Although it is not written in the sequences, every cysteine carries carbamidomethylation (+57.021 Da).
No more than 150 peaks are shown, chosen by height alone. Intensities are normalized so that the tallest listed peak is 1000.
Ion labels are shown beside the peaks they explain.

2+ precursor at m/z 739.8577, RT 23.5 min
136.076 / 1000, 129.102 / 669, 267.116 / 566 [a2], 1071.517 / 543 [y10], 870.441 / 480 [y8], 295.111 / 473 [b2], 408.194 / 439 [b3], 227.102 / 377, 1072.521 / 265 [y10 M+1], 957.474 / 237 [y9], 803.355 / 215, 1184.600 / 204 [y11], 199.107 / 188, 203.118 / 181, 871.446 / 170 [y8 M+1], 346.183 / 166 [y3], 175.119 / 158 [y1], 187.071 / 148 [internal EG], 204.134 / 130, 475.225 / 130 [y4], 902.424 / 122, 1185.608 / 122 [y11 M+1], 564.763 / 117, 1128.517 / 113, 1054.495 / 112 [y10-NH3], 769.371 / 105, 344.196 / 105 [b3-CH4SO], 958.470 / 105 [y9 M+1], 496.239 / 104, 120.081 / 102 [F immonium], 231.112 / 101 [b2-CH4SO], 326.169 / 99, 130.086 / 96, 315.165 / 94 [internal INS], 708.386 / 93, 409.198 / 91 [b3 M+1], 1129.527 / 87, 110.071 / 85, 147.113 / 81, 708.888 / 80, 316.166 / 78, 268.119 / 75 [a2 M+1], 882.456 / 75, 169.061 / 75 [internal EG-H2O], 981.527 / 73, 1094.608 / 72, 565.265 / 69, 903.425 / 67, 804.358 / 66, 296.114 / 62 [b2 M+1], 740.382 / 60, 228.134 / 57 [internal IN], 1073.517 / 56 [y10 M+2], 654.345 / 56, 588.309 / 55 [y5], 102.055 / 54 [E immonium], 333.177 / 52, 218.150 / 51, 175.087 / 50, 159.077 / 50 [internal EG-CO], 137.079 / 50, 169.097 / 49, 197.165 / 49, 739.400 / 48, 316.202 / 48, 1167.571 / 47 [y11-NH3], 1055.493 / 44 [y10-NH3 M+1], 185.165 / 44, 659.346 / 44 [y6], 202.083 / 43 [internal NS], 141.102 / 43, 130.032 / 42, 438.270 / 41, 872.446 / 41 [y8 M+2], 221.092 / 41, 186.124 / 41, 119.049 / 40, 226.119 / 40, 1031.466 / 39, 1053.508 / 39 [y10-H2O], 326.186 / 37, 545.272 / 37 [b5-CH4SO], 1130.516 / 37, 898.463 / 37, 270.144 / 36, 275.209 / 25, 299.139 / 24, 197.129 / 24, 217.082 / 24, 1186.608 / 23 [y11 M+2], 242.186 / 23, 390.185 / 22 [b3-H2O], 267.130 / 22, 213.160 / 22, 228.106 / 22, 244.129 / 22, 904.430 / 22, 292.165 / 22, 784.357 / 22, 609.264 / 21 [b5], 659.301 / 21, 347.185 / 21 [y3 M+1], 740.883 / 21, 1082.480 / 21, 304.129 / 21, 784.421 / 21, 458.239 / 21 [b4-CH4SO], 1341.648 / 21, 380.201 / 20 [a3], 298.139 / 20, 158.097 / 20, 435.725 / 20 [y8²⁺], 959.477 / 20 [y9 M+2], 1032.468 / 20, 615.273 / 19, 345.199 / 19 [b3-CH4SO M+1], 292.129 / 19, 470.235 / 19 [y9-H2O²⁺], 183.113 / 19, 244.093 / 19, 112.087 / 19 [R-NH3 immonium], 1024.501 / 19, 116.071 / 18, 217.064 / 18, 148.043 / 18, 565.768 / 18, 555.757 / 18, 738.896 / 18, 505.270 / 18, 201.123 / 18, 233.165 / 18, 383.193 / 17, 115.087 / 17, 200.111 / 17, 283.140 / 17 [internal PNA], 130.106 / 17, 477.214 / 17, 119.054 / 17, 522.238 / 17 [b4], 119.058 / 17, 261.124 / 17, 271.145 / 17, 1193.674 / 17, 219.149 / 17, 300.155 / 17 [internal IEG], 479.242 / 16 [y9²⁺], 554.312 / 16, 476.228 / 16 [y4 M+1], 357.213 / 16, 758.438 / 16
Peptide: M[Oxidation]FINSPNAIEGNR
Estimated confidence: 0.99
PTMs: oxidation on M1; Molecular formula: C62H99N19O21S; Mass error: +1.7 ppm; Share of listed intensity explained: 48%; Backbone bonds with an ion: 9 of 12; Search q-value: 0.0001; Neutral mass: 1477.701 Da

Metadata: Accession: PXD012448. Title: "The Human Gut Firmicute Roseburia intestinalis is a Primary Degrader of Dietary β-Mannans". The sample is from Roseburia intestinalis L1-82. Enzyme used for proteolysis: trypsin. Fragment spectra were generated by HCD and measured on Q Exactive.